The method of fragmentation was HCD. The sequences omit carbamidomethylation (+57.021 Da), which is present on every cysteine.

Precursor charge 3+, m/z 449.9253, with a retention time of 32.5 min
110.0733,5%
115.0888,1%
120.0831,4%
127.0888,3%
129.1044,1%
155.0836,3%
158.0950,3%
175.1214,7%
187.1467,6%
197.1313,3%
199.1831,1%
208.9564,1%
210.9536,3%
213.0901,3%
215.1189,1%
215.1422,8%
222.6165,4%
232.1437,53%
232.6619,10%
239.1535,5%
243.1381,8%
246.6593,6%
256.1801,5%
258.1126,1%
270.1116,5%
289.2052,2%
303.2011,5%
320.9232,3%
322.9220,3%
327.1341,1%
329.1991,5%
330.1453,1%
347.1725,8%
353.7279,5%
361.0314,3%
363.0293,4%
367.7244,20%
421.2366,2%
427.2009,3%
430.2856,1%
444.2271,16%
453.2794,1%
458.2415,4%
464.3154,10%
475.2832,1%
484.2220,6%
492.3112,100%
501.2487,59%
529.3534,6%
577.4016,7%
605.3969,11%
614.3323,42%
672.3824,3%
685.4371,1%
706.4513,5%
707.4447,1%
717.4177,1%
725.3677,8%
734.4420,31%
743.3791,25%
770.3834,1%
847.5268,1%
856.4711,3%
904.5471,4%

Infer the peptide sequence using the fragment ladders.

Precursor record: m/z 449.9253 | charge 3+ | neutral mass 1346.754 Da.

From the C-terminus, the y series, with water plus one proton (19.018) as its origin:
y1 175.1214: +156.1036 = R
y2 232.1437: +57.0223 = G
y3 347.1725: +115.0288 = D
y4 444.2271: +97.0546 = P
y5 501.2487: +57.0216 = G
y6 614.3323: +113.0836 = L/I
y7 743.3791: +129.0468 = E
y8 856.4711: +113.0920 = L/I
Beyond the last y ion, up to the whole peptide (MH+): 491.29 = an unassigned stretch

The b series goes from the N-terminus, and its starting value is a proton (1.007):
b2 256.1801: +255.1728 = a gap that may be R + V (this step gives no order)
b4 492.3112: +236.1311 = a gap that may be H + V (this step gives no order)
b5 605.3969: +113.0857 = L/I
b6 734.4420: +129.0451 = E
b7 847.5268: +113.0848 = L/I
b8 904.5471: +57.0203 = G

What the steps support is <gap 255.1728><gap 236.1311>LELGPDGR; they leave the rest open. Leu and Ile weigh the same, so both are written L.

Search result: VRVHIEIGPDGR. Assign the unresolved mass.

255.1728 = VR (calculated 255.170)
236.1311 = VH (calculated 236.127)
Its calculated mass is 1346.742 Da, and the precursor gives 1346.754.

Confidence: 99%
Interpreted peaks: y1+ = 175.12, y2+ = 232.14, y3+ = 347.17, y4+ = 444.23, y4++ = 222.62, y5+ = 501.25, y6+ = 614.33, y7+ = 743.38, y8+ = 856.47, b2+ = 256.18, b4+ = 492.31, b4++ = 246.66, b5+ = 605.40, b5++ = 303.20, b6+ = 734.44, b6++ = 367.72, b7+ = 847.53, b8+ = 904.55, y1-NH3+ = 158.10, y2-NH3+ = 215.12, y3-NH3+ = 330.15, y4-NH3+ = 427.20, y5-NH3+ = 484.22, y7-H2O+ = 725.37, b2-NH3+ = 239.15, b4-NH3+ = 475.28, b6-NH3+ = 717.42, a4+ = 464.32, a5+ = 577.40, internal GP-CO = 127.09, internal GP = 155.08, internal PD = 213.09, internal IE-CO = 215.14, internal IE = 243.14, internal GPD = 270.11, internal GPDG = 327.13, imm. H = 110.07